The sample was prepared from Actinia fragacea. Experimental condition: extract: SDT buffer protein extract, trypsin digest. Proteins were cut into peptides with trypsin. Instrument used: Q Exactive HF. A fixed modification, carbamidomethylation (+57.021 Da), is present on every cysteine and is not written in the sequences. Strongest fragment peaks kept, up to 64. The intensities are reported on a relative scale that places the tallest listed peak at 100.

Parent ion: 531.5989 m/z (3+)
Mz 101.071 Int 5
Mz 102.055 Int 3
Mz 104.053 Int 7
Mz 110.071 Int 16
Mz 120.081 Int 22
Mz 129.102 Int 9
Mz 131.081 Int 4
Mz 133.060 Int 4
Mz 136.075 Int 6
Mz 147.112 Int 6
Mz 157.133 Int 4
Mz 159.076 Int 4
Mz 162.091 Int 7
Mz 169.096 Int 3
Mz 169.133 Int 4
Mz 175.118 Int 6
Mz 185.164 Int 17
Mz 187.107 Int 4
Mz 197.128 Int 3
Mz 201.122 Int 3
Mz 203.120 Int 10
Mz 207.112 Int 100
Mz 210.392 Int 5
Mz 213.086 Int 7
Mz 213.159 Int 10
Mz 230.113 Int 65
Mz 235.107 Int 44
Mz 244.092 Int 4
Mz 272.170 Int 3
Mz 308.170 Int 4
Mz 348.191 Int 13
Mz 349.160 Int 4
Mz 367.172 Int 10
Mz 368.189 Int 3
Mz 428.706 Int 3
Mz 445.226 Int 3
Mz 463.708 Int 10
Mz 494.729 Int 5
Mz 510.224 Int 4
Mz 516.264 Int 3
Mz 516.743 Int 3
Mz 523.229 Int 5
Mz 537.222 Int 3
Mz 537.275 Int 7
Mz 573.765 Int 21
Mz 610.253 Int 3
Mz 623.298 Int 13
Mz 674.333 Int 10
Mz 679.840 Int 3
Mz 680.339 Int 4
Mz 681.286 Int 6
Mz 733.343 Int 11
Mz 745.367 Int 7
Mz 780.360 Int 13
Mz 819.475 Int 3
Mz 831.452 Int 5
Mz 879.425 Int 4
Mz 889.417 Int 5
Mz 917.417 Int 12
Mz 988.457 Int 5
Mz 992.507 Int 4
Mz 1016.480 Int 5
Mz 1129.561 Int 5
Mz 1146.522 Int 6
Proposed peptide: SFLVSADQAHAVHPN
Probability: 0.99
PTMs: none; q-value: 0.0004; From protein: Aspartyl aminopeptidase (LOC116295452, A0A6P8HRV8); Precursor neutral mass: 1591.775 Da; Residues the ladder does not order: S1-F2, S5-A6, D7-Q8, A11-V12
Fragment assignments: {"207.112": "a2", "230.113": "y2", "235.107": "b2", "120.081": "imm(F)", "573.765": "y11++", "185.164": "int(LV-CO)", "110.071": "imm(H)", "348.191": "b3", "623.298": "y12++", "674.333": "y6", "213.159": "int(LV)", "367.172": "y3", "745.367": "y7", "213.086": "y2-NH3", "537.275": "y5", "1146.522": "y11", "494.729": "y9++", "988.457": "y9", "101.071": "imm(Q)", "244.092": "int(DQ)", "159.076": "int(SA)", "349.160": "y3-H2O", "680.339": "y13++ iso1", "133.060": "y1", "131.081": "int(SA-CO)", "187.107": "int(VS)", "308.170": "int(HAV)", "428.706": "y8-NH3++", "169.096": "int(VS-H2O)", "445.226": "int(HAVH)", "679.840": "y13++"}